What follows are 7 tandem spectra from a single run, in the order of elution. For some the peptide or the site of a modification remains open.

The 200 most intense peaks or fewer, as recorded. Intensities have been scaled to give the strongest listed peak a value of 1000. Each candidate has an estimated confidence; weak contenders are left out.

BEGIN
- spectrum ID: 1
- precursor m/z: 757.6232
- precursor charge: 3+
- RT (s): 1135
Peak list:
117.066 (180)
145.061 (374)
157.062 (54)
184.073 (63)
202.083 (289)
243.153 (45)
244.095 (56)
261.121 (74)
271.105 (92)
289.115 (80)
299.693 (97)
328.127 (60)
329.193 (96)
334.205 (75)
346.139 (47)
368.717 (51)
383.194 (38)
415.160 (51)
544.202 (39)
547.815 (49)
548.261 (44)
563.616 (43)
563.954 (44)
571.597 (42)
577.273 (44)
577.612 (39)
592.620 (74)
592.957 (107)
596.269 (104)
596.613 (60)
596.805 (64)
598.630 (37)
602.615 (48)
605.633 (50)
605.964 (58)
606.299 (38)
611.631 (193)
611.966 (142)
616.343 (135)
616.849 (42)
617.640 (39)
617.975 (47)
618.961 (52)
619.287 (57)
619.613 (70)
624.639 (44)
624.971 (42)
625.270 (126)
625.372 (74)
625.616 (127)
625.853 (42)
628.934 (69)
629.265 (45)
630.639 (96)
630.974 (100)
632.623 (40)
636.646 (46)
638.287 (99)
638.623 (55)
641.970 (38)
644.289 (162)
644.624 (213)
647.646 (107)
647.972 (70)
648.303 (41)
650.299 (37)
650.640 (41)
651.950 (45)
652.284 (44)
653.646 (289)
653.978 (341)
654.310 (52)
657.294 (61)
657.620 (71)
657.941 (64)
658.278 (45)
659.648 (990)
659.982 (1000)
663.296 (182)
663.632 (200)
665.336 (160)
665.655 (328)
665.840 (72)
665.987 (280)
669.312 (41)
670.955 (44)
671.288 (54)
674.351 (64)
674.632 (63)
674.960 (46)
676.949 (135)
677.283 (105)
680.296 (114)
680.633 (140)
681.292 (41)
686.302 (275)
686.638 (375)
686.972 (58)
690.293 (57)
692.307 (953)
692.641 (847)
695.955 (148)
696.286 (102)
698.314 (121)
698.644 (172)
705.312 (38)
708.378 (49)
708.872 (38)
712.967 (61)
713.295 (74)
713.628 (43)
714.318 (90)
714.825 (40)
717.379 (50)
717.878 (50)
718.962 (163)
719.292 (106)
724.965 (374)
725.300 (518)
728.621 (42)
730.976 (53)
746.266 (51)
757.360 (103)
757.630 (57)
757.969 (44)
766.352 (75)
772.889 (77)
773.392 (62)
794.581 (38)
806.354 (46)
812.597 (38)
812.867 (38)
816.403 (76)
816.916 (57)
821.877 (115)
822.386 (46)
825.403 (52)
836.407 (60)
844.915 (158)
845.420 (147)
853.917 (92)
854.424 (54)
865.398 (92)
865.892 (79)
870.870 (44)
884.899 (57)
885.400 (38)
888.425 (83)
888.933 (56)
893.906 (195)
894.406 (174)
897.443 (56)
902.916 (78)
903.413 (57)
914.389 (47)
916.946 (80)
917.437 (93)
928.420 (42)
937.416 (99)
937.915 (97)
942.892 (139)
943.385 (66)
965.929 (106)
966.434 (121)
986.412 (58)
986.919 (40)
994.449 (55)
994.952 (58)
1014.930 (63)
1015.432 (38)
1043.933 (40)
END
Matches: {"SGGSGSES(+79.97)DHTTRS(+79.97)S(+79.97)LRGPR": "30%", "SGGSGSES(+79.97)DHTT(+79.97)RSS(+79.97)LRGPR": "15%", "SGGSGSES(+79.97)DHT(+79.97)TRSS(+79.97)LRGPR": "15%", "SGGSGSES(+79.97)DHTT(+79.97)RS(+79.97)SLRGPR": "10%", "something unlisted": "30%"}
The doubt is over which residue is modified.
Identified fragments, taking the likeliest candidate:
117.07  a2
145.06  b2
184.07  b3-H2O
202.08  b3
243.15  y4++
261.12  a4
271.11  b4-H2O
289.12  b4
299.69  y5++
328.13  b5-H2O
329.19  y3
334.21  y6-H3PO4++
346.14  b5
383.19  y6++
415.16  b6-H2O
544.20  b7-H2O
596.81  y10-H3PO4++
665.34  y11-H3PO4++
665.84  y11-H3PO4++ iso1
705.31  y11-H2O++
714.32  y11++
714.83  y11++ iso1
724.97  precursor-H3PO4+++
725.30  precursor-H3PO4+++ iso1
746.27  b9-H3PO4
757.63  precursor+++
757.97  precursor+++ iso1
870.87  y14-H3PO4++
914.39  y15-H3PO4++
942.89  y16-H3PO4++
943.39  y16-H3PO4++ iso1
986.41  y17-H3PO4++
986.92  y17-H3PO4++ iso1

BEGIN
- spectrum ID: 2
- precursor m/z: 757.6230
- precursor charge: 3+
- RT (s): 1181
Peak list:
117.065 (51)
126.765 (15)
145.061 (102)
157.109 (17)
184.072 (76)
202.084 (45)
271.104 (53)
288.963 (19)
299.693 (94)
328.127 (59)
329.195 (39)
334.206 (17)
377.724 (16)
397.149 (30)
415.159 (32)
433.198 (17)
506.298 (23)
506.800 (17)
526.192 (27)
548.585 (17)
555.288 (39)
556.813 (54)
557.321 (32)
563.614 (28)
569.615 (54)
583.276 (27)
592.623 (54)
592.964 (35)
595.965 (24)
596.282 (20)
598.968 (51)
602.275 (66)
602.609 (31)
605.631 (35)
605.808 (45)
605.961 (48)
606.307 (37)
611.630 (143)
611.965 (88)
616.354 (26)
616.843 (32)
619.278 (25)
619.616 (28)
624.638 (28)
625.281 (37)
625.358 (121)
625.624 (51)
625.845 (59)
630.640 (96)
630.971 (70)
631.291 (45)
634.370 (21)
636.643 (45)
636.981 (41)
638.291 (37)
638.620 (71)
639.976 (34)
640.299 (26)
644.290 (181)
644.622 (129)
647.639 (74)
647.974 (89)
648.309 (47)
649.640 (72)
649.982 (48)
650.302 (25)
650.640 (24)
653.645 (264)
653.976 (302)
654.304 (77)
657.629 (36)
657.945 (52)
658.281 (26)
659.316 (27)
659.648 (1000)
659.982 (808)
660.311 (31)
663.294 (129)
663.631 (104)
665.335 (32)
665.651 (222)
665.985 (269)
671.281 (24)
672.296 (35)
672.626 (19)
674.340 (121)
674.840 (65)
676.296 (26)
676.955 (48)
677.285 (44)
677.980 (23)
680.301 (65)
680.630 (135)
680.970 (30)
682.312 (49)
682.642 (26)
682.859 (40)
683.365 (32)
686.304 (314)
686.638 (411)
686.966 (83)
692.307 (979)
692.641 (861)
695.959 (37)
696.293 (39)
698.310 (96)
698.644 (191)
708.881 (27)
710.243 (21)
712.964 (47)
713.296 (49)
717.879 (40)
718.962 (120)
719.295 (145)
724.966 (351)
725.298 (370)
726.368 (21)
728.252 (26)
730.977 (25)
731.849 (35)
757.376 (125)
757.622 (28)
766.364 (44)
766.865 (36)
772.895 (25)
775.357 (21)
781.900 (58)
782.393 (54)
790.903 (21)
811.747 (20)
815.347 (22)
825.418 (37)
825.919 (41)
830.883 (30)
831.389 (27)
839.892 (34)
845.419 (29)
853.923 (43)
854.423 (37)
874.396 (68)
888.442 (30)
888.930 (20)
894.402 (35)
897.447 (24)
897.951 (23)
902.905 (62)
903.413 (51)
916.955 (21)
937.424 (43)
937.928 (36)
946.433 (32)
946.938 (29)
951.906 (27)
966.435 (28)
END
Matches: {"SGGS(+79.97)GSES(+79.97)DHTTRSS(+79.97)LRGPR": "30%", "SGGS(+79.97)GSES(+79.97)DHTTRS(+79.97)SLRGPR": "20%", "SGGS(+79.97)GSES(+79.97)DHTT(+79.97)RSSLRGPR": "15%", "SGGS(+79.97)GS(+79.97)ESDHTTRSS(+79.97)LRGPR": "5%", "something unlisted": "30%"}
The doubt is over which residue is modified.
Identified fragments, taking the likeliest candidate:
117.07  a2
145.06  b2
157.11  y1-H2O
184.07  b3-H2O
202.08  b3
271.10  b4-H3PO4
299.69  y5++
328.13  b5-H3PO4
329.20  y3
334.21  y6-H3PO4++
377.72  y7-H3PO4++
415.16  b6-H3PO4
506.30  y9-H3PO4++
506.80  y9-H3PO4++ iso1
555.29  y9++
556.81  y10-H3PO4++
605.81  y10++
606.31  y10++ iso1
625.36  y11-H3PO4++
665.34  y11-H2O++
674.34  y11++
674.84  y11++ iso1
682.86  y12-H3PO4++
683.37  y12-H3PO4++ iso1
710.24  b13++
724.97  precursor-H3PO4+++
725.30  precursor-H3PO4+++ iso1
731.85  y12++
766.36  y13-H3PO4++
766.87  y13-H3PO4++ iso1
815.35  y13++
830.88  y14-H3PO4++
831.39  y14-H3PO4++ iso1
874.40  y15-H3PO4++
902.91  y16-H3PO4++
903.41  y16-H3PO4++ iso1
951.91  y16++

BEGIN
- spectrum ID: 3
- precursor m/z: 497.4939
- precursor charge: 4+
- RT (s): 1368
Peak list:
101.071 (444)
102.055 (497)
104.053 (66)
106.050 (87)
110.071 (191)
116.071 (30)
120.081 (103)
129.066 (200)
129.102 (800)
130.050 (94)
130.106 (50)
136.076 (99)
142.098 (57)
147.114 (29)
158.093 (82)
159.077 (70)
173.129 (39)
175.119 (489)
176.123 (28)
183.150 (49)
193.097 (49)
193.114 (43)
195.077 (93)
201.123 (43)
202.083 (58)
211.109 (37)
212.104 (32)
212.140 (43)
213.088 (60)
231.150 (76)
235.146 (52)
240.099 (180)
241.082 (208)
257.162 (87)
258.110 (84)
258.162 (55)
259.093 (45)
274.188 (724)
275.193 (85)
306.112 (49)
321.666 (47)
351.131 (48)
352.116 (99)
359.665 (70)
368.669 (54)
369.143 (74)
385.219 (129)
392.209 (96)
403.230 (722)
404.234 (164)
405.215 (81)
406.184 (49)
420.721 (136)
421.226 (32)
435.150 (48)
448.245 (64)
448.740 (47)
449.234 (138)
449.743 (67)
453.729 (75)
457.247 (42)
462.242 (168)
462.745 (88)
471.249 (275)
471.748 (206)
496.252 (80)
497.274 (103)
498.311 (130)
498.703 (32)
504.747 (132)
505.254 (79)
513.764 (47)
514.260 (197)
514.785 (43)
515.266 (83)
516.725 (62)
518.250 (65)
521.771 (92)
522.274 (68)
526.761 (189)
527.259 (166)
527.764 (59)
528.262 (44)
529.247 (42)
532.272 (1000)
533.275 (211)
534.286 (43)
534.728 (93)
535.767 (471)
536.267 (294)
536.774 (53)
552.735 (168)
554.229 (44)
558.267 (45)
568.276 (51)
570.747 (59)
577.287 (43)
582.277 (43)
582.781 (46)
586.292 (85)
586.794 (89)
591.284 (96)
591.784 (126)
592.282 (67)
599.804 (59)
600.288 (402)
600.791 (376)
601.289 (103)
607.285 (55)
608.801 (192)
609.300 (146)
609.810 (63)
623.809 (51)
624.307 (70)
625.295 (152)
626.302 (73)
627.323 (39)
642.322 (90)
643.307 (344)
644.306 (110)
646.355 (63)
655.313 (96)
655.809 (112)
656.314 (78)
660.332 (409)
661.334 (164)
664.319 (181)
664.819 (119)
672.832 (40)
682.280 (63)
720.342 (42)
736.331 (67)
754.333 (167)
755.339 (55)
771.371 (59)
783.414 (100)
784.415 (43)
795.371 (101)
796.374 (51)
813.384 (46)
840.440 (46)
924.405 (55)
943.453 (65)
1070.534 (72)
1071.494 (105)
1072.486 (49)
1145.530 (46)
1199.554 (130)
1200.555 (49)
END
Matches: {"KFELQHGTEEQQEEVR": "99%"}
Mods: none
Elemental formula: C84H131N25O31
Precursor mass error: +1.1 ppm
Protein: Pre-mRNA-processing factor 6 (PRPF6, O94906)
Organism: Homo sapiens
Order not fixed by the main ion series: K1-E3, L4-Q5
Identified fragments:
101.07  imm Q
102.06  imm E
110.07  imm H
120.08  imm F
158.09  y1-NH3
159.08  int. GT
175.12  y1
176.12  y1 iso1
193.11  y3-H2O++
240.10  int. EQ-H2O
241.08  int. EE-H2O
257.16  y2-NH3
258.11  int. EQ
258.16  b2-H2O
259.09  int. EE
274.19  y2
275.19  y2 iso1
321.67  y5-H2O++
385.22  y3-H2O
392.21  b6++
403.23  y3
404.23  y3 iso1
405.22  b3
420.72  b7++
421.23  b7++ iso1
462.24  b8-H2O++
462.75  b8-H2O++ iso1
471.25  b8++
471.75  b8++ iso1
514.26  y4-H2O
515.27  y4-H2O iso1
526.76  b9-H2O++
527.26  b9-H2O++ iso1
527.76  b9-H2O++ iso2
528.26  b9-H2O++ iso3
532.27  y4
533.28  y4 iso1
535.77  b9++
536.27  b9++ iso1
591.28  b10-H2O++
591.78  b10-H2O++ iso1
592.28  b10-H2O++ iso2
600.29  b10++
600.79  b10++ iso1
601.29  b10++ iso2
642.32  y5-H2O
643.31  y5-NH3
644.31  y5-NH3 iso1
646.36  b5
655.31  b11-H2O++
655.81  b11-NH3++
656.31  b11-NH3++ iso1
660.33  y5
661.33  y5 iso1
664.32  b11++
664.82  b11++ iso1
771.37  y6-NH3
783.41  b6
784.42  b6 iso1
840.44  b7
1070.53  b9

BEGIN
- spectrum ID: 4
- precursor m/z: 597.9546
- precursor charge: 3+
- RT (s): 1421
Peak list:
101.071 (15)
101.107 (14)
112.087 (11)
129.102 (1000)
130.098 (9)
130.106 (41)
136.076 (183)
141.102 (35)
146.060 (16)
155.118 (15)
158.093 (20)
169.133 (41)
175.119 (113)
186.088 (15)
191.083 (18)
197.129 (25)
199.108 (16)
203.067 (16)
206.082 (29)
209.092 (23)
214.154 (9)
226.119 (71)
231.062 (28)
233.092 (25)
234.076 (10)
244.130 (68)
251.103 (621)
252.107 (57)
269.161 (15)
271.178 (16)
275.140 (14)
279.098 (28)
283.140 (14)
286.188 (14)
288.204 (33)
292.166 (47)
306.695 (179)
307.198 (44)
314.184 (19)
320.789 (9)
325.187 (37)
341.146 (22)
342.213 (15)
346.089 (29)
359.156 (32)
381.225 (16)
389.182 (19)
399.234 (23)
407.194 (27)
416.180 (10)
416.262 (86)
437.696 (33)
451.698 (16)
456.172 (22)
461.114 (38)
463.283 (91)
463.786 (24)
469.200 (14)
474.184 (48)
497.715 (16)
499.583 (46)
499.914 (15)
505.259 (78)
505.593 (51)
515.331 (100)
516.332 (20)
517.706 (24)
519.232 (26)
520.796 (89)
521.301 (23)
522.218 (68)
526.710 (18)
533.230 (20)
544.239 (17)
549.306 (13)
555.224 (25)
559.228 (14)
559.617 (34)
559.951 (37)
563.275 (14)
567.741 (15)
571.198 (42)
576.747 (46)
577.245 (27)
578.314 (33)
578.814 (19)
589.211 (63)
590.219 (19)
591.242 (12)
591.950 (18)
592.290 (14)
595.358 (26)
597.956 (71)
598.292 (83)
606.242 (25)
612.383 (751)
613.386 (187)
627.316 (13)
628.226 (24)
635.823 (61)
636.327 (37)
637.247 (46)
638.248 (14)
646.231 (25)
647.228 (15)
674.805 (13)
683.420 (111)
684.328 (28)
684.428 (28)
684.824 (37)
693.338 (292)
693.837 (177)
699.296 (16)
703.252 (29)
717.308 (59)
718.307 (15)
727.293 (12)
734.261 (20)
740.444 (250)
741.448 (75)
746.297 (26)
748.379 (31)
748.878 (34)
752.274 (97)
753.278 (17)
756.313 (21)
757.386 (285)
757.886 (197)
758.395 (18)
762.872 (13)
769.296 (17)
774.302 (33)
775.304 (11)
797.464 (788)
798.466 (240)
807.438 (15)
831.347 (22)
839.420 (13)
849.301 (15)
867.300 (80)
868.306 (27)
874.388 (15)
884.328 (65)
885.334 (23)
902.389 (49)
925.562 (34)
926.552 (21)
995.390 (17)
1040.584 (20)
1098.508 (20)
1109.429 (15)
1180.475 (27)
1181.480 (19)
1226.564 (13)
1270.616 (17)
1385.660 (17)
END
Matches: no reliable match

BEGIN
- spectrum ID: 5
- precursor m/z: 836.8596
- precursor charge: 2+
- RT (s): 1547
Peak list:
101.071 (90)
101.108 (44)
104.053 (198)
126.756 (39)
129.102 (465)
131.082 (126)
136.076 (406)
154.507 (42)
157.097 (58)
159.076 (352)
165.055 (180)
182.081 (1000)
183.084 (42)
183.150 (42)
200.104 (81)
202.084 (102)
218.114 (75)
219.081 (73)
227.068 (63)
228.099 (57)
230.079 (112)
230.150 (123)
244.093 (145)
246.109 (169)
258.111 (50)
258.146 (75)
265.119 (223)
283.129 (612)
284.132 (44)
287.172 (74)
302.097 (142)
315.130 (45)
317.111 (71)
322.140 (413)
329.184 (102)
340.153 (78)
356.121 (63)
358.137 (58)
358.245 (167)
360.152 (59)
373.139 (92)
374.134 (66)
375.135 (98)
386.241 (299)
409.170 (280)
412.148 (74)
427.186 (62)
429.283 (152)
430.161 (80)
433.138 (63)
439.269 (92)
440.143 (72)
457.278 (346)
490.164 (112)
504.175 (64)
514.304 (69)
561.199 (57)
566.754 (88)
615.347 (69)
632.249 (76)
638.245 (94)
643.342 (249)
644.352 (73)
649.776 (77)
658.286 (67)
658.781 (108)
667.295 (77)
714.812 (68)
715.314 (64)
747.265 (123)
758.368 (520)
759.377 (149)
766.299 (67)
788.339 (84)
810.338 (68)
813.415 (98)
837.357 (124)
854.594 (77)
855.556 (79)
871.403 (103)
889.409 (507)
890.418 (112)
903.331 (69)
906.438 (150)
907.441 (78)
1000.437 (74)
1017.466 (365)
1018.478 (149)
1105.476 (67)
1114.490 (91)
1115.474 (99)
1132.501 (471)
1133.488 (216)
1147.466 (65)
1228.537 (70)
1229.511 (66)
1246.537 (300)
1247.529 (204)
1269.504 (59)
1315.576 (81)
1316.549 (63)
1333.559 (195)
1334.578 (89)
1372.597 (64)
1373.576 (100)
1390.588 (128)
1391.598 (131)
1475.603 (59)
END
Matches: {"KTGVAGEDMQDNSGTY": "99%"}
Mods: none
Elemental formula: C67H105N19O29S
Precursor mass error: +0.0 ppm
Protein: Protein kinase C delta type (PRKCD, Q05655)
Organism: Homo sapiens
Order not fixed by the main ion series: K1-T2
Identified fragments:
101.07  imm Q
101.11  a1
104.05  imm M
129.10  int. GV-CO
131.08  int. TG-CO
136.08  imm Y
157.10  int. GV
159.08  int. TG
182.08  y1
183.08  y1 iso1
202.08  int. NS
228.10  int. SGT-H2O
230.08  int. DN
230.15  b2
244.09  int. QD
246.11  int. SGT
258.11  int. AGE
258.15  int. TGV
265.12  y2-H2O
283.13  y2
284.13  y2 iso1
287.17  b3
302.10  int. GED
317.11  int. DNS
322.14  y3-H2O
329.18  int. TGVA
340.15  y3
358.14  int. QDN
358.25  a4
360.15  int. NSGT
373.14  int. AGED
374.13  int. DNSG
375.14  int. DMQ
386.24  b4
409.17  y4-H2O
427.19  y4
429.28  a5
433.14  int. GEDM
439.27  b5-H2O
457.28  b5
490.16  int. DMQD
504.18  int. EDMQ
514.30  b6
566.75  b11++
615.35  a7
638.25  y6-H2O
643.34  b7
658.29  b13-H2O++
658.78  b13-NH3++
667.30  b13++
758.37  b8
759.38  b8 iso1
766.30  y7-H2O
871.40  b9-H2O
889.41  b9
890.42  b9 iso1
1000.44  b10-NH3
1017.47  b10
1018.48  b10 iso1
1114.49  b11-H2O
1115.47  b11-NH3
1132.50  b11
1228.54  b12-H2O
1229.51  b12-NH3
1246.54  b12
1315.58  b13-H2O
1316.55  b13-NH3
1333.56  b13
1372.60  b14-H2O
1373.58  b14-NH3
1390.59  b14
1391.60  b14 iso1

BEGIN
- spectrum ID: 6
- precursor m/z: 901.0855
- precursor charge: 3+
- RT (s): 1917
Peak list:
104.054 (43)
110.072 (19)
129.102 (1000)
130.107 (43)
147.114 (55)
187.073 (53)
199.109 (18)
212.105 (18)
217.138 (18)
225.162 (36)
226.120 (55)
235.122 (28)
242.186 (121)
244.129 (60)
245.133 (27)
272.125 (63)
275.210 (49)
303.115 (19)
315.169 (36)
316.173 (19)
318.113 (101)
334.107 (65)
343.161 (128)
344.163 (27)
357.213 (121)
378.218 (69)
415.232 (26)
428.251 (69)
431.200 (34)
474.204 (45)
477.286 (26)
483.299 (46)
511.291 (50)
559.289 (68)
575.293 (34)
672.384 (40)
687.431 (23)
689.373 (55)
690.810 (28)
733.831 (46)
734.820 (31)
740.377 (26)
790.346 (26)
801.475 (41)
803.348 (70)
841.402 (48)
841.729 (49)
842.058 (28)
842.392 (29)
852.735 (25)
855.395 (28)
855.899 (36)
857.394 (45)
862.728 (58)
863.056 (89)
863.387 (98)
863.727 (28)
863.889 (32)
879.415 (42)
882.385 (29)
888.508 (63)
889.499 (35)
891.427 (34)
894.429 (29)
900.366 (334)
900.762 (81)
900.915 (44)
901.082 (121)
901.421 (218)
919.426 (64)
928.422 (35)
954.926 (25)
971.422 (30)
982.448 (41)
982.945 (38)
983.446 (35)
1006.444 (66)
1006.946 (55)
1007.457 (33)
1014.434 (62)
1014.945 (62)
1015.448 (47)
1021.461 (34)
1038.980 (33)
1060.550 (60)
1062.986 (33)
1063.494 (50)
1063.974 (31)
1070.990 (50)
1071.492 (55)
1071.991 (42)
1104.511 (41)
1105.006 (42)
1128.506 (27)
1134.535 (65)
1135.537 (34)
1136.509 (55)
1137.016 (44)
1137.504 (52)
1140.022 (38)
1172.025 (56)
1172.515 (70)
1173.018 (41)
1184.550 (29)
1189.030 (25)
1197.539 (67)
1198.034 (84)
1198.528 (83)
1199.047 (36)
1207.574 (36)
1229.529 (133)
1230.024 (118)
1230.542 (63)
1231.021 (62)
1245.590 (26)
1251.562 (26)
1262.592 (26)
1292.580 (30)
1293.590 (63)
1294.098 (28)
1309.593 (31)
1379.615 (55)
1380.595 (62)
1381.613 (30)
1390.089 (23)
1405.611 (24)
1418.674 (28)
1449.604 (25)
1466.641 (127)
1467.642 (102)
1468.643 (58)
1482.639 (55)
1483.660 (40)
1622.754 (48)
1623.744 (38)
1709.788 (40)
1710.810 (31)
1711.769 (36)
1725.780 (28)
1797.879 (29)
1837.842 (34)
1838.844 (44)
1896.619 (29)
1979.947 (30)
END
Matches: {"IKDAMICAGASGVSSCM(+15.99)GDSGGPLVCKK": "99%"}
Mods: oxidation on M17
Elemental formula: C109H189N31O38S5
Precursor mass error: -2.5 ppm
Protein: Chymotrypsinogen A (P00766)
Organism: Bos taurus
Order not fixed by the main ion series: I1-K2, C7-A8, G9-C16, G18-D19, P23-L24
Identified fragments:
104.05  imm M
129.10  y1-H2O
130.11  y1-H2O iso1
147.11  y1
212.11  int. GGP
225.16  b2-NH3
226.12  int. SGV-H2O
242.19  b2
244.13  int. SGV
275.21  y2
303.12  int. CAGA
315.17  int. KDA
318.11  int. DAM
357.21  b3
378.22  y3
428.25  b4
431.20  int. DAMI
477.29  y4
559.29  b5
672.38  b6
687.43  y6
690.81  y14-NH3++
733.83  y15-H2O++
801.48  y8
855.40  y18-H2O++
855.90  y18-H2O++ iso1
888.51  y9
919.43  y20-H2O++
928.42  y20++
954.93  y21-H2O++
1006.44  y22-H2O++
1006.95  y22-H2O++ iso1
1060.55  y11
1062.99  y23-H2O++
1063.49  y23-NH3++
1128.51  y24-H2O++
1207.57  y12
1292.58  y13-H2O
1293.59  y13-NH3
1379.62  y14-H2O
1380.60  y14-NH3
1466.64  y15-H2O
1467.64  y15-H2O iso1
1468.64  y15-H2O iso2
1622.75  y17-H2O
1623.74  y17-H2O iso1
1709.79  y18-H2O
1837.84  y20-H2O
1838.84  y20-NH3

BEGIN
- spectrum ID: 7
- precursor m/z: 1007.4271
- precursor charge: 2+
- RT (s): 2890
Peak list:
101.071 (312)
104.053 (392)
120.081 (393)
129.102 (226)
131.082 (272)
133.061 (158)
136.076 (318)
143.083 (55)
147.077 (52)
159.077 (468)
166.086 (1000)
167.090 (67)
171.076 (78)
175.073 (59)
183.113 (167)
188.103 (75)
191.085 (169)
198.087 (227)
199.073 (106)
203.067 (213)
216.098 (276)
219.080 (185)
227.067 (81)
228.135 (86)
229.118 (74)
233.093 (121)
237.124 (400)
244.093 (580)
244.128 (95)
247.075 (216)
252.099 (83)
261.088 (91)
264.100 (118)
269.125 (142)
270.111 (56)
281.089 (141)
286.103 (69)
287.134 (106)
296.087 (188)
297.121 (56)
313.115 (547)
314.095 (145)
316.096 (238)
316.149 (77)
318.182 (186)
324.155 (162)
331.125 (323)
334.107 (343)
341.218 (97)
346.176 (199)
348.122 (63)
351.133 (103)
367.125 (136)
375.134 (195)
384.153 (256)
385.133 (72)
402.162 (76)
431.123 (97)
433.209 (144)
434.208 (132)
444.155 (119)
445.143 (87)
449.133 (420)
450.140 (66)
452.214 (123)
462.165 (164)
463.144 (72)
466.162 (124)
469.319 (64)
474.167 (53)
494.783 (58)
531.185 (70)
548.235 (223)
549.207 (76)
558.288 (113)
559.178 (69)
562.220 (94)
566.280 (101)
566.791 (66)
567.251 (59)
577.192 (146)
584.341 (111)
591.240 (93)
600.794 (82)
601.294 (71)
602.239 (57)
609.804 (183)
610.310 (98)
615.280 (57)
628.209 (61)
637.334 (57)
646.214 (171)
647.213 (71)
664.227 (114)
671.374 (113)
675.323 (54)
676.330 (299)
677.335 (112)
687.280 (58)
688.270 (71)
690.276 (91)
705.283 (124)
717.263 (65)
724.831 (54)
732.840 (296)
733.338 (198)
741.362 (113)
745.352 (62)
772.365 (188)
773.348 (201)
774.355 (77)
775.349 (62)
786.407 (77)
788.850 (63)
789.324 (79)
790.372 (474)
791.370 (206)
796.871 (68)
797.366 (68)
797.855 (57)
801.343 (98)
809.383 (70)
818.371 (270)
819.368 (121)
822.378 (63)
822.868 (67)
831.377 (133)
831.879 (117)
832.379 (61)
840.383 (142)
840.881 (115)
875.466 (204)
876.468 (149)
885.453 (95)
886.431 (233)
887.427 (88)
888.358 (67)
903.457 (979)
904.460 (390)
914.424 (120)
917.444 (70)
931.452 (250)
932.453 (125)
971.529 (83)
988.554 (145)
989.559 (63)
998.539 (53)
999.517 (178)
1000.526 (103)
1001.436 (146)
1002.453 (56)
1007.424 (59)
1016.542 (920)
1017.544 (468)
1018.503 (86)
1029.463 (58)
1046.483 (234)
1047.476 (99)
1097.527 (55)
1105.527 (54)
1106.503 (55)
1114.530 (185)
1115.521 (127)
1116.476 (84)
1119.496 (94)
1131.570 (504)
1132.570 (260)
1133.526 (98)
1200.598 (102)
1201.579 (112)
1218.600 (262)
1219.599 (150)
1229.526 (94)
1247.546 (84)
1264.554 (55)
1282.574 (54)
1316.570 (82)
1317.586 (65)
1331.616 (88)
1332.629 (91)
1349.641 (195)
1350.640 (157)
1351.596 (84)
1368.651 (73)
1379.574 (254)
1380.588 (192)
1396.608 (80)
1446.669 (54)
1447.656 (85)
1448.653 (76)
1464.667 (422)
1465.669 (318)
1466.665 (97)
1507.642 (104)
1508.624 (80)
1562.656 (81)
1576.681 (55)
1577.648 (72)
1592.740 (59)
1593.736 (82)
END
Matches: {"LS(+79.97)YSDKNLIDSMDQSAF": "95%"}
Mods: phosphorylation on S2
Elemental formula: C83H129N20O34PS
Precursor mass error: -2.1 ppm
Protein: Protein kinase C delta type (PRKCD, Q05655)
Organism: Homo sapiens
Order not fixed by the main ion series: L1-S2, K6-N7, M12-D13
Identified fragments:
101.07  imm Q
104.05  imm M
120.08  imm F
131.08  int. SA-CO
136.08  imm Y
159.08  int. SA
166.09  y1
167.09  y1 iso1
175.07  int. SD-CO
183.11  b2-H3PO4
188.10  int. QS-CO
191.09  int. SM-CO
198.09  int. QS-H2O
203.07  int. SD
216.10  int. QS
219.08  int. SM
228.14  int. NL
229.12  int. ID
237.12  y2
244.09  int. DQ
244.13  int. DK
247.08  int. MD
269.13  int. QSA-H2O
281.09  b2
287.13  int. QSA
313.12  int. DQS-H2O
316.10  int. DSM-H2O
316.15  int. IDS
324.16  y3
331.13  int. DQS
334.11  int. DSM
341.22  int. NLI
346.18  b3-H3PO4
375.13  int. MDQ
402.16  int. DQSA
433.21  b4-H3PO4
444.16  b3
449.13  int. DSMD
450.14  int. DSMD iso1
452.21  y4
462.17  int. SMDQ
531.19  b4
548.24  b5-H3PO4
609.80  b11-H3PO4++
610.31  b11-H3PO4++ iso1
615.28  b10++
628.21  b5-H2O
646.21  b5
647.21  b5 iso1
675.32  b12-H3PO4++
676.33  b6-H3PO4
677.34  b6-H3PO4 iso1
732.84  b13-H3PO4++
733.34  b13-H3PO4++ iso1
790.37  b7-H3PO4
791.37  b7-H3PO4 iso1
796.87  b14-H3PO4++
797.37  b14-H3PO4++ iso1
840.38  b15-H3PO4++
840.88  b15-H3PO4++ iso1
888.36  b7
903.46  b8-H3PO4
904.46  b8-H3PO4 iso1
1001.44  b8
1007.42  precursor++
1016.54  b9-H3PO4
1017.54  b9-H3PO4 iso1
1114.53  b9
1131.57  b10-H3PO4
1132.57  b10-H3PO4 iso1
1218.60  b11-H3PO4
1219.60  b11-H3PO4 iso1
1316.57  b11
1349.64  b12-H3PO4
1350.64  b12-H3PO4 iso1
1368.65  y12
1464.67  b13-H3PO4
1465.67  b13-H3PO4 iso1
1466.67  b13-H3PO4 iso2
1562.66  b13
1592.74  b14-H3PO4
1593.74  b14-H3PO4 iso1

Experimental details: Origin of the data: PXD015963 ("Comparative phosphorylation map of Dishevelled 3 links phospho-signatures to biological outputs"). Species of origin: Homo sapiens. Conditions of this sample: strain: HEK293T; material: cells, anti-FLAG immunoprecipitate (DVL3 gel band); genotype: FLAG-DVL3 overexpression; treatment: PKCδ co-expression; extract: TiO2 phosphopeptide enrichment. Digestion of the proteins employed trypsin. Tandem mass spectra were obtained on LTQ Orbitrap Elite by means of HCD fragmentation.